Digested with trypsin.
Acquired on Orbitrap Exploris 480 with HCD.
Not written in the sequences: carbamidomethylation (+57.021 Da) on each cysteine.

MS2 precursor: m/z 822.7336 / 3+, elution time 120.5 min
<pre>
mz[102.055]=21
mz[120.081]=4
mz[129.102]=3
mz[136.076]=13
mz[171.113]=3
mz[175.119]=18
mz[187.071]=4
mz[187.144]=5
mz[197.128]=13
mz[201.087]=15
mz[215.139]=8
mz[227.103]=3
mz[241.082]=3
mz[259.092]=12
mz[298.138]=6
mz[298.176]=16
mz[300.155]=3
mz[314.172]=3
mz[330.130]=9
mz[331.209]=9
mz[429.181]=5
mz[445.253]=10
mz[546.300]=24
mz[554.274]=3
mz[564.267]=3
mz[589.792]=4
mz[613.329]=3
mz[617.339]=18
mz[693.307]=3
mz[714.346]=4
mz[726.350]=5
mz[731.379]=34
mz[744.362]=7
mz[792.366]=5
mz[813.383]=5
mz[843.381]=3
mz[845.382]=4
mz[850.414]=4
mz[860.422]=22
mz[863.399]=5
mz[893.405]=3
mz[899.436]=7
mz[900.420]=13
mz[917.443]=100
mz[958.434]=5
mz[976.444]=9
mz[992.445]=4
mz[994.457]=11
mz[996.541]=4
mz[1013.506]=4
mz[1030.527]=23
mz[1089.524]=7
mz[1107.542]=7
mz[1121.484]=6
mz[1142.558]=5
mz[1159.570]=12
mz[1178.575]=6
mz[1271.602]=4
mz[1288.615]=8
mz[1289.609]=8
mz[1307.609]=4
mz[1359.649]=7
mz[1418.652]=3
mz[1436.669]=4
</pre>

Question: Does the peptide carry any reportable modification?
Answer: No, none to report.

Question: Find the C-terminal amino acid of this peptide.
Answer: It is arginine (R).

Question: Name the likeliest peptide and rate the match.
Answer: LTTPEAMSYLAEELGENATNGVR - 0.99

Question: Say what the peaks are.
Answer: imm E 102.055, imm Y 136.076, int(LG) 171.113, y1 175.119, int(GE) 187.071, a2 187.144, b2-H2O 197.128, int(EA) 201.087, b2 215.139, int(PE) 227.103, int(EE-H2O) 241.082, int(EE) 259.092, int(PEA) 298.138, b3-H2O 298.176, int(TTP) 300.155, int(LAE) 314.172, int(AEE) 330.130, y3 331.209, int(PEAM) 429.181, y4 445.253, y5 546.300, y6 617.339, y7-NH3 714.346, b7-H2O 726.350, y7 731.379, b7 744.362, b8-H2O 813.383, y8 860.422, y9-H2O 899.436, y9-NH3 900.420, y9 917.443, b9-H2O 976.444, b9 994.457, y10-NH3 1013.506, y10 1030.527, b10-H2O 1089.524, b10 1107.542, y11 1159.570, b11 1178.575, y12 1288.615, b12-H2O 1289.609, b12 1307.609, y13 1359.649, b13-H2O 1418.652, b13 1436.669